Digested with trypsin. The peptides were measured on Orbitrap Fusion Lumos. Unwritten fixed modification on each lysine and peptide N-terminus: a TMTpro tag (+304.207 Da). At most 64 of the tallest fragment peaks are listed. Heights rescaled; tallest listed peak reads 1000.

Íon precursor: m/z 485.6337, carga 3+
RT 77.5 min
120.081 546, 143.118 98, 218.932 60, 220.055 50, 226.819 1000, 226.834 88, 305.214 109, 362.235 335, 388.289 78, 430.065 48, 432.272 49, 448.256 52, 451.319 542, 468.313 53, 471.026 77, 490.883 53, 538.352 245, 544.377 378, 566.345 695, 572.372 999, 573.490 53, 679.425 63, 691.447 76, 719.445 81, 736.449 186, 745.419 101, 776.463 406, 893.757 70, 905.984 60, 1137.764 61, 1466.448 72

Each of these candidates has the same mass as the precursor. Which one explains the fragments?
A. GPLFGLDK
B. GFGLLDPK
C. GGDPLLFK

The peptide is GPLFGLDK (A).

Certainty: almost certain, 99%
Peak assignments: 572.37 -> b3, 566.35 -> y2, 120.08 -> imm F, 451.32 -> y1, 776.46 -> b5, 544.38 -> a3, 362.24 -> b1, 736.45 -> y4, 305.21 -> whole tag, 719.45 -> b4, 691.45 -> a4, 679.43 -> y3